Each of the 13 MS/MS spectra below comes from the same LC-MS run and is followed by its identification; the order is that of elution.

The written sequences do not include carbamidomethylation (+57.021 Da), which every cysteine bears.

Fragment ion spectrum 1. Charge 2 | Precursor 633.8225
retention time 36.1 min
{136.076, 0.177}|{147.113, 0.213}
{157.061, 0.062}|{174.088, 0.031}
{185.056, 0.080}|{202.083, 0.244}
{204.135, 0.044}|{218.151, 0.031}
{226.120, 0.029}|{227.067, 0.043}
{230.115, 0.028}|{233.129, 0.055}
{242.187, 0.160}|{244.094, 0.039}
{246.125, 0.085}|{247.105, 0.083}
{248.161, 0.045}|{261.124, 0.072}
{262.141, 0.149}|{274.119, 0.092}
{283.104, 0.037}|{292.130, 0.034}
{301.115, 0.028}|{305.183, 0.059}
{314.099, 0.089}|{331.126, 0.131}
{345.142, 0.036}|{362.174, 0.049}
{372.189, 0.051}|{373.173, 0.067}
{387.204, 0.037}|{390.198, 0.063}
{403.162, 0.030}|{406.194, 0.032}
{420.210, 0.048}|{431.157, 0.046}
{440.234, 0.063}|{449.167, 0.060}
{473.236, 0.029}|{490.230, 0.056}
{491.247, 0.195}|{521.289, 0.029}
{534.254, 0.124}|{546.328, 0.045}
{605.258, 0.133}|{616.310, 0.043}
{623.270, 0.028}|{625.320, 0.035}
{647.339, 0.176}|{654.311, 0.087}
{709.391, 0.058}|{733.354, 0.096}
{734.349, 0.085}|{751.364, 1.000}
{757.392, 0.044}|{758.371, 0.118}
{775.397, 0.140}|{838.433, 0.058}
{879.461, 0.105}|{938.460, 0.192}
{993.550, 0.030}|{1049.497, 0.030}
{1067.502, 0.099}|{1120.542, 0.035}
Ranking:
1) [-17.0265]-QYLKPYTQDK [99%]
Modifications: cyclisation to pyroglutamate on the N-terminus | Chemical formula: C59H87N13O18 | Mass error: +1.0 ppm | Bond coverage: 7 of 9
Marked peaks: immonium Y 136.08; y1 147.11; internal TQ 230.12; internal PY-28 233.13; internal LK 242.19; internal QD 244.09; a2 247.11; internal PY 261.12; y2 262.14; internal TQD 345.14; internal PYT 362.17; y3-18 372.19; y3-17 373.17; y3 390.20; y7(2+) 440.23; y4-18 473.24; internal PYTQ 490.23; y4 491.25; internal PYTQD 605.26; y5 654.31; y6-18 733.35; y6 751.36; y7 879.46; b9 1120.54
Apparently also in the isolation window: SNEYQLNDSAK/2 at m/z 634.79, with b2 202.08; y2 218.15; y3 305.18; b3 331.13; y4 420.21; y5 534.25; y6 647.34; y7 775.40; y8 938.46; y9 1067.50

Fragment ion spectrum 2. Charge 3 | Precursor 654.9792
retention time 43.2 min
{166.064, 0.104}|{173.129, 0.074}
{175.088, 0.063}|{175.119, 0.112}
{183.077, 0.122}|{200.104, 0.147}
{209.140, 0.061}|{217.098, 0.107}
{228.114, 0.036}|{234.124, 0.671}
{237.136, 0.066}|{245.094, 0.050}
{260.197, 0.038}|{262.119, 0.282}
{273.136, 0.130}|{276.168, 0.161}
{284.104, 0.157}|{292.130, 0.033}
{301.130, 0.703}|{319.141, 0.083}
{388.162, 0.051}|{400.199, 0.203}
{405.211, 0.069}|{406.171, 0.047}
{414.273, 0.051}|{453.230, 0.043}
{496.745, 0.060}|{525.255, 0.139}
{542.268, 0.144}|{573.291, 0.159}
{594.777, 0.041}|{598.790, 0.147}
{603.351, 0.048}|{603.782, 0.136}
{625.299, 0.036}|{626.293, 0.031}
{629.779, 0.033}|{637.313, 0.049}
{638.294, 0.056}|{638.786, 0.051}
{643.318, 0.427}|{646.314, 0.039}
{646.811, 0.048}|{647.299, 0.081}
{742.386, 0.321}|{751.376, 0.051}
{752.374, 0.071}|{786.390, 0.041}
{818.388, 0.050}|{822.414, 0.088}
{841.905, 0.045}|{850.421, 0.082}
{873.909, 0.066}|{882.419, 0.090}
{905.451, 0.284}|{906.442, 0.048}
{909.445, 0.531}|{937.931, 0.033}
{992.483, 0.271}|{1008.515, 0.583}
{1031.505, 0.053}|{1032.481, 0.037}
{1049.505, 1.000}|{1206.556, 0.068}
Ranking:
1) AQQDEERM[+15.9949]DQLTNQLK [90%]
Modifications: oxidation on M8 | Chemical formula: C78H131N25O32S | Mass error: +2.3 ppm | Bond coverage: 4 of 15 | Organism: Bombyx mori
Marked peaks: b2-17 183.08; b2 200.10; y2 260.20; y5 603.35; y13-64(2+) 786.39; y13(2+) 818.39; y14-64(2+) 850.42; y14-17(2+) 873.91; y14(2+) 882.42; y15-17(2+) 937.93

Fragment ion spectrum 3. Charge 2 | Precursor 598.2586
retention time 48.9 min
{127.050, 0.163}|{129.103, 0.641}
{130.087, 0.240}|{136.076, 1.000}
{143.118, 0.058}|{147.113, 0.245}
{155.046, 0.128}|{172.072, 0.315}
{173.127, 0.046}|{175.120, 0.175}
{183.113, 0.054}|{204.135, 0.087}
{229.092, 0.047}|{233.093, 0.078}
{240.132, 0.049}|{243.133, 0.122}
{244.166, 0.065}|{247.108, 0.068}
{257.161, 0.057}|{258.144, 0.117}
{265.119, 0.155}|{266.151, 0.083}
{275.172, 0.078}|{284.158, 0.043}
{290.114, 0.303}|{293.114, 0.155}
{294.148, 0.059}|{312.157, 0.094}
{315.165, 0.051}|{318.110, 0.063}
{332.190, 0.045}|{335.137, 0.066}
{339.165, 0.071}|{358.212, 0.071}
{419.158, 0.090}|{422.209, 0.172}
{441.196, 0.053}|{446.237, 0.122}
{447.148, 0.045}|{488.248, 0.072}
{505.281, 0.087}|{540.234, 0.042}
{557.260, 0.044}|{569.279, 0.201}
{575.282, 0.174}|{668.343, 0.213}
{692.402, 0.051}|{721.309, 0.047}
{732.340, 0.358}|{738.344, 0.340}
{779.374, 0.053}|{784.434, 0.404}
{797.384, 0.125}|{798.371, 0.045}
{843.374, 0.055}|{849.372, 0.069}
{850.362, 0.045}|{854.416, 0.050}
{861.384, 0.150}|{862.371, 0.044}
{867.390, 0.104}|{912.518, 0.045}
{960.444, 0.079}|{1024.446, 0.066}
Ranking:
1) GNYEYFM[+15.9949]QK [99%]
Modifications: oxidation on M7 | Chemical formula: C54H74N12O17S | Mass error: +0.9 ppm | Bond coverage: 7 of 8 | Organism: Bombyx mori
Marked peaks: y1-18 129.10; y1-17 130.09; immonium Y 136.08; y1 147.11; b2-17 155.05; b2 172.07; y2-18 257.16; y2-17 258.14; y2 275.17; b3-17 318.11; b3 335.14; y3-64 358.21; y3 422.21; b4-17 447.15; y4-64 505.28; y4 569.28; y5-64 668.34; y5 732.34; y6-64 797.38; y6-18 843.37; y6 861.38; y7-64 960.44; y7 1024.45

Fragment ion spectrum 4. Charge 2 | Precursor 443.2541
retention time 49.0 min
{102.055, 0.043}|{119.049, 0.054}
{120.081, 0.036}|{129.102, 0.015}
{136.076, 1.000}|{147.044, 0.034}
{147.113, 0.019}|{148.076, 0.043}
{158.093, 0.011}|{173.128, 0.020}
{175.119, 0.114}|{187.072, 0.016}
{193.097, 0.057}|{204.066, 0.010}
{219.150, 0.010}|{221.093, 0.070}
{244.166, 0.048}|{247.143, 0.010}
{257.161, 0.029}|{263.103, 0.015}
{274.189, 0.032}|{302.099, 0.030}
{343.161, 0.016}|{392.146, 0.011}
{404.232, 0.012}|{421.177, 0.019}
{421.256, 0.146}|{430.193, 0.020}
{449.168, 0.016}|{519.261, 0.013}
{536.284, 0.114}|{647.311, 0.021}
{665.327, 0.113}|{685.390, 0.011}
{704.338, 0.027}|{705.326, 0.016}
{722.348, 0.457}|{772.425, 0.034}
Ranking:
1) ISVQDVPK [90%]
Modifications: none | Chemical formula: C39H68N10O13 | Mass error: -3.5 ppm | Bond coverage: 4 of 7 | Organism: Bombyx mori
Marked peaks: y1-18 129.10; y1 147.11; a2 173.13; y2 244.17; y6 685.39; y7 772.43
Apparently also in the isolation window: YGEDFVR/2 at m/z 443.21, with y1 175.12; b2 221.09; y2 274.19; y3 421.26; y4 536.28; y5 665.33; y6 722.35

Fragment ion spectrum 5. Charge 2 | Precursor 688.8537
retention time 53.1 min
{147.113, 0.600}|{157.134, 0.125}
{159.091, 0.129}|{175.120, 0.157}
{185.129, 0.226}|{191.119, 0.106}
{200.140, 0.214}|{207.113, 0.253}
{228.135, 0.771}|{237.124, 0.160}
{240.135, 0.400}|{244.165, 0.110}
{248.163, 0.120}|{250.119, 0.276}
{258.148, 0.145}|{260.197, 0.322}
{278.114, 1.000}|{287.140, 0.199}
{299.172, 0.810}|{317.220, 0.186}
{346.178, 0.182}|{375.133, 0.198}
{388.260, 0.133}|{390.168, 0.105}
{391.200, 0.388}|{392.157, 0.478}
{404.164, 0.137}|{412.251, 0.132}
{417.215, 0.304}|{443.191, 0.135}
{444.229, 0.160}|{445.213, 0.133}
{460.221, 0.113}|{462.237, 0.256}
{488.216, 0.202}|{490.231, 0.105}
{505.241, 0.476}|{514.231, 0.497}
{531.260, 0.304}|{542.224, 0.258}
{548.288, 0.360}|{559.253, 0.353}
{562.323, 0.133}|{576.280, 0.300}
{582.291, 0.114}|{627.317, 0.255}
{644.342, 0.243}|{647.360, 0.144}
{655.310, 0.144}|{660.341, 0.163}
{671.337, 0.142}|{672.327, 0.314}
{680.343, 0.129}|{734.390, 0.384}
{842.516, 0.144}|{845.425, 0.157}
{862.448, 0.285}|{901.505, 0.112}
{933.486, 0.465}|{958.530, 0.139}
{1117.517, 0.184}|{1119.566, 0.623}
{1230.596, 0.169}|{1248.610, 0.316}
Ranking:
1) KEWAQSVCGALK [99%]
Modifications: only the fixed ones | Chemical formula: C60H97N17O18S | Mass error: +0.7 ppm | Bond coverage: 10 of 11 | Organism: Bombyx mori
Marked peaks: y1 147.11; immonium W 159.09; b2-18 240.14; b2 258.15; y2 260.20; y4 388.26; internal SVCG 404.16; b3 444.23; y5-17 531.26; y5 548.29; y6 647.36; parent-17(2+) 680.34; y7 734.39; y8-17 845.43; y8 862.45; y9 933.49; b10 1117.52; y10 1119.57; b11 1230.60; y11 1248.61

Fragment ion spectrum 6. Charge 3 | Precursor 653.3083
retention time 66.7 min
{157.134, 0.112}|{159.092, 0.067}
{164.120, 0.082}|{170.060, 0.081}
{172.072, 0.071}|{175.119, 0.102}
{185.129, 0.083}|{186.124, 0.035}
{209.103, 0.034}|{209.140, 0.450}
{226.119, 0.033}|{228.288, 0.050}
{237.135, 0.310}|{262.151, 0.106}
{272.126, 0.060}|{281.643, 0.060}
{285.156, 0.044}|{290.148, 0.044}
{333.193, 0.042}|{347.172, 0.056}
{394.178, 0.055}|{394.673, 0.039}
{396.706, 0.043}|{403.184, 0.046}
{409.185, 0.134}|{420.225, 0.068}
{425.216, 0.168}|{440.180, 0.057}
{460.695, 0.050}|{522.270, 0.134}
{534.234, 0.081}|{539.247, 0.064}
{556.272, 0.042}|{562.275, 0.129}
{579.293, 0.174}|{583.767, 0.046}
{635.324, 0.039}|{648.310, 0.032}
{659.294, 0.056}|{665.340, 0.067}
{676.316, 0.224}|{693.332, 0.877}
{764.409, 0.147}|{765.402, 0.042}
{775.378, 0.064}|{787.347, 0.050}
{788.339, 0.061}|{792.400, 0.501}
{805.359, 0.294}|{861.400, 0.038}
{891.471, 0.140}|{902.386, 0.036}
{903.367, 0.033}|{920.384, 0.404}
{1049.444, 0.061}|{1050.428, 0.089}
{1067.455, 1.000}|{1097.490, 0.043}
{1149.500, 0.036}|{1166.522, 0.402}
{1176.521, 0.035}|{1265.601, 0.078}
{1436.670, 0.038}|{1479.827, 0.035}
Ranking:
1) HVGDLGNVVFDENHYSR [99%]
Modifications: none | Chemical formula: C85H124N26O28 | Mass error: -2.4 ppm | Bond coverage: 14 of 16
Marked peaks: internal GN 172.07; y1 175.12; a2 209.14; b2 237.14; y2 262.15; internal VGD 272.13; y4(2+) 281.64; internal LGN 285.16; b6(2+) 290.15; b7(2+) 347.17; y6-18(2+) 394.18; y6-17(2+) 394.67; b8(2+) 396.71; y6(2+) 403.18; b4 409.19; y3 425.22; y7(2+) 460.70; b5 522.27; y8(2+) 534.23; y4 562.28; b6 579.29; y9(2+) 583.77; y5-17 659.29; a7 665.34; y5 676.32; b7 693.33; a8 764.41; y13(2+) 775.38; y6-18 787.35; y6-17 788.34; b8 792.40; y6 805.36; y15(2+) 861.40; b9 891.47; y7-18 902.39; y7-17 903.37; y7 920.38; y8-18 1049.44; y8-17 1050.43; y8 1067.46; y9-17 1149.50; y9 1166.52; y10 1265.60; y12 1436.67

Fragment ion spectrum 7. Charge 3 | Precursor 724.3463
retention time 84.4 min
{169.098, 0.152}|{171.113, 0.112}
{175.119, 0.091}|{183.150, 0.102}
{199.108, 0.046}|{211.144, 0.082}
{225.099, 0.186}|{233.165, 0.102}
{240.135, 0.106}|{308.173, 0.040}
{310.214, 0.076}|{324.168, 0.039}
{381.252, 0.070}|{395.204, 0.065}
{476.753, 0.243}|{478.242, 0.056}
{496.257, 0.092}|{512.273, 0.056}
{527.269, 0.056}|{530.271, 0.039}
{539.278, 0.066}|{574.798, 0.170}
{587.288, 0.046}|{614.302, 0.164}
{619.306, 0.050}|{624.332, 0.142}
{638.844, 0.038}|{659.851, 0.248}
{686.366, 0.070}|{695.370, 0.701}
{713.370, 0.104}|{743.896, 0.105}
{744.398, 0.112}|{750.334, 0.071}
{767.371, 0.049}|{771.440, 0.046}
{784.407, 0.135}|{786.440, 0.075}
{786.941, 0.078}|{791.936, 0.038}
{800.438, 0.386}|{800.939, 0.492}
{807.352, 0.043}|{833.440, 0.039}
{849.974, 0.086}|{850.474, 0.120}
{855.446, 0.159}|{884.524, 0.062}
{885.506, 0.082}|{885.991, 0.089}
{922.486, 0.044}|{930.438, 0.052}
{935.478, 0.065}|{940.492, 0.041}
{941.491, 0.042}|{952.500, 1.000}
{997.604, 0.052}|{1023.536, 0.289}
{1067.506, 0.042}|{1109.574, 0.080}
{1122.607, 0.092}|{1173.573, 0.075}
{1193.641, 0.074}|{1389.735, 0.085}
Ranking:
1) IFPTVNPDGYHYSINYDR [90%]
Modifications: none | Chemical formula: C100H139N25O30 | Mass error: +2.3 ppm | Bond coverage: 7 of 17 | Organism: Bombyx mori
Marked peaks: y1 175.12; a2 233.17; y12(2+) 750.33; y6 767.37; y13(2+) 807.35; y7 930.44; b9 941.49; y8 1067.51

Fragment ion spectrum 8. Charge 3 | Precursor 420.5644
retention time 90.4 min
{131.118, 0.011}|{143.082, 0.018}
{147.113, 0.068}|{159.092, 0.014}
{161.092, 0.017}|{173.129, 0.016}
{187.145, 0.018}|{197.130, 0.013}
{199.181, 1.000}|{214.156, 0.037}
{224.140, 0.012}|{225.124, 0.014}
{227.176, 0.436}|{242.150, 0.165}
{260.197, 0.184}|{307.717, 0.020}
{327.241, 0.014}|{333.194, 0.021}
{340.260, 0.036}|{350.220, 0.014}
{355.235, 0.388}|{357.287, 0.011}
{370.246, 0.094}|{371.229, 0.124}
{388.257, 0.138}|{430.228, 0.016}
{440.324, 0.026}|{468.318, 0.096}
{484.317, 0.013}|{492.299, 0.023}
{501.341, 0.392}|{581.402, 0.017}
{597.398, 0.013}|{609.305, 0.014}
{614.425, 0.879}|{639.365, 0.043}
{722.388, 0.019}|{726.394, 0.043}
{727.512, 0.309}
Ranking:
1) STIVHLFEWK [90%]
Modifications: none | Chemical formula: C61H90N14O15 | Mass error: +0.3 ppm | Bond coverage: 5 of 9 | Organism: Bombyx mori
Marked peaks: y1 147.11; immonium W 159.09; a2 161.09; y2 333.19; y6(2+) 430.23; y4 609.31; y5 722.39

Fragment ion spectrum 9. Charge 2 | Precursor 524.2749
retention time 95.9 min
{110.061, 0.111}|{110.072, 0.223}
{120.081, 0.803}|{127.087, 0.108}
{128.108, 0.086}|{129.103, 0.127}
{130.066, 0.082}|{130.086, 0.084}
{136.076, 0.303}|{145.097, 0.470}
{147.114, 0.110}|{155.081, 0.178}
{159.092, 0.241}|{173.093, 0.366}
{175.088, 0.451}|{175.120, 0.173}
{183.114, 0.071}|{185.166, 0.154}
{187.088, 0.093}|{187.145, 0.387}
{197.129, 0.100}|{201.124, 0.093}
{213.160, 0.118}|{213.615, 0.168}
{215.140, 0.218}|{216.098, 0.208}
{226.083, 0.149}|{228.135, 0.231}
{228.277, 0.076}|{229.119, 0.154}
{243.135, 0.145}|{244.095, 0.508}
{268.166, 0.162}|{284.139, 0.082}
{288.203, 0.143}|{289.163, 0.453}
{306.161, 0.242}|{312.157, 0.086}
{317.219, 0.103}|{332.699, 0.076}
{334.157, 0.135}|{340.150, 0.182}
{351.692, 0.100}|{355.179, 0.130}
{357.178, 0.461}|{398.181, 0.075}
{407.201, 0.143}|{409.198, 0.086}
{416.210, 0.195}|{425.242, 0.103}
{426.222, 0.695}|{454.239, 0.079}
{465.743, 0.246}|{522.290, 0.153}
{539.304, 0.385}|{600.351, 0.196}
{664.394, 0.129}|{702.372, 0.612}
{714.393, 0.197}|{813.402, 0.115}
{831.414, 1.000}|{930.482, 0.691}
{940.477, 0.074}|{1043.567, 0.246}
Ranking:
1) FWNPWAVK [90%]
Modifications: none | Chemical formula: C54H70N12O10 | Mass error: +1.4 ppm | Bond coverage: 4 of 7 | Organism: Bombyx mori
Marked peaks: immonium F 120.08; y1-18 129.10; y1-17 130.09; y1 147.11; immonium W 159.09; a2 306.16; y3 317.22; b2 334.16; y5 600.35; y6 714.39
Apparently also in the isolation window: ATLNELVEYIHGGR/3 at m/z 524.61, with b2 173.09; y1 175.12; y3 289.16; y4 426.22; y5 539.30; y6 702.37; y7 831.41; y8 930.48; y9 1043.57

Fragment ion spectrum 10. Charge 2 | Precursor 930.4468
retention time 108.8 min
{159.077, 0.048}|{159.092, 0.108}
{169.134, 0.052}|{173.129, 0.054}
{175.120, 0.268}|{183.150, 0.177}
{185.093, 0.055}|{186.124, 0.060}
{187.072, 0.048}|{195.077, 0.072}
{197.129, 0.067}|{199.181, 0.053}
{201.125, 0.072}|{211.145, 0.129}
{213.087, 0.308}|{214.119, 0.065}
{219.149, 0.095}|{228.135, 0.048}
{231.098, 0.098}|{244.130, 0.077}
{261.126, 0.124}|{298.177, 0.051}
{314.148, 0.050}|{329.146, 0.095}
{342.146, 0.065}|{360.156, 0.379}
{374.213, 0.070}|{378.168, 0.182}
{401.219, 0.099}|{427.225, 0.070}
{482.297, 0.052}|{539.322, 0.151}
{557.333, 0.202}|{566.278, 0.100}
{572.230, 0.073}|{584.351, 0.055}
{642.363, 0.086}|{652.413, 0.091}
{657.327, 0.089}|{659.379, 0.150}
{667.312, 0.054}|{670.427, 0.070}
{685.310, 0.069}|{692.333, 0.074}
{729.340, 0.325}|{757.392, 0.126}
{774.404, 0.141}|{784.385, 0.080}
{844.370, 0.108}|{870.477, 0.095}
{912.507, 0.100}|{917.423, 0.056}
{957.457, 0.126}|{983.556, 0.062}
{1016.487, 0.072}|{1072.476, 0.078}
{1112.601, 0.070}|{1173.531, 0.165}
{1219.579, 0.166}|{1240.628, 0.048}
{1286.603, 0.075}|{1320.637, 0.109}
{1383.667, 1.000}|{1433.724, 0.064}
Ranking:
1) ETFVPLTDIDYPYMR [99%]
Modifications: none | Chemical formula: C86H126N18O26S | Mass error: -1.1 ppm | Bond coverage: 11 of 14 | Organism: Bombyx mori
Marked peaks: internal VP-28 169.13; y1 175.12; internal PL-28 183.15; internal VP 197.13; internal PL 211.15; b2-18 213.09; b2 231.10; internal YP 261.13; b3-18 360.16; b3 378.17; y4 566.28; y11(2+) 692.33; y5 729.34; y6 844.37; y7 957.46; y8 1072.48; y9 1173.53; y10 1286.60; y11 1383.67

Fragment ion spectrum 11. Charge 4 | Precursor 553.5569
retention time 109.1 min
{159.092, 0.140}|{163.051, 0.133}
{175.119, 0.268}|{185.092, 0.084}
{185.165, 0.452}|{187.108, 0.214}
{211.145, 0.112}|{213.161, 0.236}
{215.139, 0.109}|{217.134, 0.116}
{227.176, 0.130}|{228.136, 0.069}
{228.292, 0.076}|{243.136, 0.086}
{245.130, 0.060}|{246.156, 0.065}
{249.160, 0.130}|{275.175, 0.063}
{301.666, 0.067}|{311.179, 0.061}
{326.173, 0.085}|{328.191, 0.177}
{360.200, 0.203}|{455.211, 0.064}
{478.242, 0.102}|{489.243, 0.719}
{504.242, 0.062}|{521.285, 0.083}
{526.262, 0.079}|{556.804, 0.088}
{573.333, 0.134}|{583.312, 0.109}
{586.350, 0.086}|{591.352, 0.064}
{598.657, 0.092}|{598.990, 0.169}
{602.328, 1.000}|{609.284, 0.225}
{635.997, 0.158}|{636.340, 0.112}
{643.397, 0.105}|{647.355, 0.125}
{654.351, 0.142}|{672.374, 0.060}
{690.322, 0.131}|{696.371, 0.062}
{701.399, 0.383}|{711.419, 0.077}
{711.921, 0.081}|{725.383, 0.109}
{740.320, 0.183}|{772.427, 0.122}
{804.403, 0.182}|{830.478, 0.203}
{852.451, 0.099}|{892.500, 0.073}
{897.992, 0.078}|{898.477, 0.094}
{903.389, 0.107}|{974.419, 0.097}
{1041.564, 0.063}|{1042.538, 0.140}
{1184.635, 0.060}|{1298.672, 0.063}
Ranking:
1) VLDPFTIKPLDEAAVLENAR [90%]
Modifications: none | Chemical formula: C100H163N25O31 | Mass error: +1.7 ppm | Bond coverage: 9 of 19 | Organism: Bombyx mori
Marked peaks: y1 175.12; a2 185.17; internal PL 211.15; b2 213.16; internal TI 215.14; internal PF-28 217.13; internal LE 243.14; internal PF 245.13; y2 246.16; y5(2+) 301.67; internal LDP 326.17; b3 328.19; y3 360.20; y9-17(2+) 478.24; y4 489.24; y5 602.33; y6 701.40; y7 772.43

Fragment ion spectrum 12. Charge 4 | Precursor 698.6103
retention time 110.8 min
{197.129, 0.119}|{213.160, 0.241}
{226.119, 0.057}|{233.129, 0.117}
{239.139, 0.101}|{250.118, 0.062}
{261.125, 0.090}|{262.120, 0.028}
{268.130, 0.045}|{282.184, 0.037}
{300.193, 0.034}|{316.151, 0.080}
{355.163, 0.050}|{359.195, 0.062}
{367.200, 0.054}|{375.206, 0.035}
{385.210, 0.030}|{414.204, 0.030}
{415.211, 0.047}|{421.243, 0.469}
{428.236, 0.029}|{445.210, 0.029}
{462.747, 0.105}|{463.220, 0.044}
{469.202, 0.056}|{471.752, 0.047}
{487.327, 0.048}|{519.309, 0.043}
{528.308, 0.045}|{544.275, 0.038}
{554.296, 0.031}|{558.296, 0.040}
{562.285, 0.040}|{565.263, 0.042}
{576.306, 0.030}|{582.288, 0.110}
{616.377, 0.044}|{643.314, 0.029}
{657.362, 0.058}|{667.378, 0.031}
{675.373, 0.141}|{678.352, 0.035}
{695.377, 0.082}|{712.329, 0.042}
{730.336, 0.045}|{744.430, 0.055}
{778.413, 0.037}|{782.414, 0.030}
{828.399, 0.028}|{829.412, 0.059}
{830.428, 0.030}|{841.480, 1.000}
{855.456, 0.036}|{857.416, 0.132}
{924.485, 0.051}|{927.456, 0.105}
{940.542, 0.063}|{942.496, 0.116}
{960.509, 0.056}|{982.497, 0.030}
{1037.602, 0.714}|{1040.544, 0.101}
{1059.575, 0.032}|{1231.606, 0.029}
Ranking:
1) VLVYHEGELFPYLFNIPHYTPDK [90%]
Modifications: none | Chemical formula: C136H191N29O35 | Mass error: +2.3 ppm | Bond coverage: 6 of 22
Marked peaks: b2 213.16; y3 359.20; y7 857.42; y15-17(2+) 924.49; b8 927.46; b9 1040.54; y10 1231.61

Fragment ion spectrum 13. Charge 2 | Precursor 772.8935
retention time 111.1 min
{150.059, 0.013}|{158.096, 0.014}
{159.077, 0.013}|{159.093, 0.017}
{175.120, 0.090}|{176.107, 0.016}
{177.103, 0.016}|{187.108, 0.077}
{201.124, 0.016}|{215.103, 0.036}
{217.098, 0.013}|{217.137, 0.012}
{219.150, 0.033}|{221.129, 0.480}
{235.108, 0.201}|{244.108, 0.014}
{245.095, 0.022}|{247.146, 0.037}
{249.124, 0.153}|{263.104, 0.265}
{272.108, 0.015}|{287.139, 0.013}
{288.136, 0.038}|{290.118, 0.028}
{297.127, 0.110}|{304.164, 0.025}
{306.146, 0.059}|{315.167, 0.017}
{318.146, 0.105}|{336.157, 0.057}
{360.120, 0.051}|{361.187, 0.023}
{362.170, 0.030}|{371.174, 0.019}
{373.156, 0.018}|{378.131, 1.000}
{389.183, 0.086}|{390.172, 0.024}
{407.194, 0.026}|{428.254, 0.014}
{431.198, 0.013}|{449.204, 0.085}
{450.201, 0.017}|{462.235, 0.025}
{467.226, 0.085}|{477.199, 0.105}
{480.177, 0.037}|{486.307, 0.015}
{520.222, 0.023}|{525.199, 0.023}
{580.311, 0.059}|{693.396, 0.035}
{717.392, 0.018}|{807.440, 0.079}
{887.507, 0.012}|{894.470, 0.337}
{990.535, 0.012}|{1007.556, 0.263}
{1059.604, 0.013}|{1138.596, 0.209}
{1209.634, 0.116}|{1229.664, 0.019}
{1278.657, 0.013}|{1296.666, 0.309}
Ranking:
1) TFSAMLSNLLYER [99%]
Modifications: none | Chemical formula: C69H109N17O21S | Mass error: +1.3 ppm | Bond coverage: 11 of 12 | Organism: Bombyx mori
Marked peaks: internal SA 159.08; y1 175.12; internal LS 201.12; internal FS-18 217.10; a2 221.13; internal FS 235.11; b2 249.12; internal SAM-18 272.11; y2-17 287.14; internal FSA-18 288.14; internal SAM 290.12; y2 304.16; internal FSA 306.15; internal LSN 315.17; b3-18 318.15; b3 336.16; b4-18 389.18; b4 407.19; internal LSNL 428.25; y3-17 450.20; y3 467.23; b5-18 520.22; y4 580.31; y5 693.40; y6 807.44; y7 894.47; y8-17 990.54; y8 1007.56; y9 1138.60; y10 1209.63; y11-18 1278.66; y11 1296.67

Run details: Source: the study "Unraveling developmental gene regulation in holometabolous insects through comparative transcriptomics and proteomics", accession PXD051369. The sample comes from Bombyx mori. Experimental condition: material: whole animal; time: pupa, day 3 post-pupation; stage: pupa. The digestion used trypsin. Instrument: Orbitrap Exploris 480 (fragmentation by HCD).